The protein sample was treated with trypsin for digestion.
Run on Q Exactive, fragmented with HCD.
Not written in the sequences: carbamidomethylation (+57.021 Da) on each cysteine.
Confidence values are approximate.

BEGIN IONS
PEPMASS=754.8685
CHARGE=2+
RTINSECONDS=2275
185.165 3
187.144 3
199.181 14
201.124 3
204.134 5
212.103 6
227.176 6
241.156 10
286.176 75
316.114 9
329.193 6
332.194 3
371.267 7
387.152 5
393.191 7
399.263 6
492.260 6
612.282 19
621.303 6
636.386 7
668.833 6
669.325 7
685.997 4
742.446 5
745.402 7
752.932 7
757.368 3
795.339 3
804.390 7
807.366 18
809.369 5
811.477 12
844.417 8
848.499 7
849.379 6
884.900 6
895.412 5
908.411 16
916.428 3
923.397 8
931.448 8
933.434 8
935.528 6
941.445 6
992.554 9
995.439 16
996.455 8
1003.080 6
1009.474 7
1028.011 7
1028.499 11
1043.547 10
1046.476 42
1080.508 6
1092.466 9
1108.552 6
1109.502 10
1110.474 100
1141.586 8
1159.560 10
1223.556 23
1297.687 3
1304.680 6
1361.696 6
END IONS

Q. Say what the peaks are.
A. [(393.191, "y(3) +AM[Oxidation]R"), (492.260, "y(4) +V"), (621.303, "y(5) +E"), (807.366, "y(7) +GE"), (908.411, "y(8) +T"), (995.439, "y(9) +S"), (1110.474, "y(10) +N[Deamidated]"), (1223.556, "y(11) +I"), (612.282, "y(11)(2+)"), (286.176, "b(3) +TAL"), (399.263, "b(4) +I"), (329.193, "y(3)-CH4SO"), (844.417, "y(8)-CH4SO"), (931.448, "y(9)-CH4SO"), (1046.476, "y(10)-CH4SO"), (1092.466, "y(10)-H2O"), (1159.560, "y(11)-CH4SO"), (371.267, "a(4)"), (199.181, "internal-LI-CO"), (227.176, "internal-LI"), (316.114, "internal-GEE")]

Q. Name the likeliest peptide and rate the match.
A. TALIN[Deamidated]STGEEVAM[Oxidation]R (confidence 99%)

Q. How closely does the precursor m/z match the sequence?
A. The calculated m/z equals 754.8667; accordingly, the error equals +2.4 ppm.

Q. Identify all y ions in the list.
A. y3, y4, y5, y7, y8, y9, y10 and y11.

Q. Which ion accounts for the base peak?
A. The peak at m/z 1110.474 is the ion y(10), which here means the last 10 residues (NSTGEEVAMR), charge 1+.

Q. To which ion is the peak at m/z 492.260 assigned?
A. It is y(4) at m/z 492.260: the last 4 residues (VAMR), charge 1+.